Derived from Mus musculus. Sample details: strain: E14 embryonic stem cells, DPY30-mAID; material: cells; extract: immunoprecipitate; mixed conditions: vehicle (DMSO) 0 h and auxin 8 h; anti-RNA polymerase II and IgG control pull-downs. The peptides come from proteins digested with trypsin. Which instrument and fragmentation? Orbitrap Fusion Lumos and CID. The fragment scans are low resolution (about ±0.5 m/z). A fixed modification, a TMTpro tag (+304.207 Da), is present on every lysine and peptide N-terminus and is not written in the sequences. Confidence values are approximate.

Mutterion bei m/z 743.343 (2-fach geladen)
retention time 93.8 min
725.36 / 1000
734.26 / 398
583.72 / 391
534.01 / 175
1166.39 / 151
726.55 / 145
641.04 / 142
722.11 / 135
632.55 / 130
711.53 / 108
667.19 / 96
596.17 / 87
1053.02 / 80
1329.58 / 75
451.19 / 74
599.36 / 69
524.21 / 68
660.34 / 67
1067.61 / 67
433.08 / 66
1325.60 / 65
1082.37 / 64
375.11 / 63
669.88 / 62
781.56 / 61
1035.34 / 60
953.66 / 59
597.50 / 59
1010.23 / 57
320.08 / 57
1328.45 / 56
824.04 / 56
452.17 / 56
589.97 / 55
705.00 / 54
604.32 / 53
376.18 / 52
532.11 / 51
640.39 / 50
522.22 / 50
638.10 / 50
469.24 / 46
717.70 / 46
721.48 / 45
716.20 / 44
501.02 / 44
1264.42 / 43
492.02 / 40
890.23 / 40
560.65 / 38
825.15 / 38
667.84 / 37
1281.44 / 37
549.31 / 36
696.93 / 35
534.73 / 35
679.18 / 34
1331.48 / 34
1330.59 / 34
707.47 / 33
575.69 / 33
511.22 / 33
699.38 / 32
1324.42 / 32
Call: QYANDNGVDGE (confidence 99%)
Matched intensity: 19%; Cleavages seen: 5 of 10; Protein match: Immunoglobulin G-binding protein G (spg, P06654); Location: 258-268; Termini: one end was not made by the enzyme; Stretches of unproven order: N4-V8, G10-E11
Fragment annotation: [(320.08, "y3"), (433.08, "b1"), (596.17, "b2"), (667.19, "b3"), (734.26, "prec-H2O^2"), (890.23, "y9"), (1035.34, "y10-H2O"), (1166.39, "b8"), (1264.42, "b9-NH3"), (1281.44, "b9")]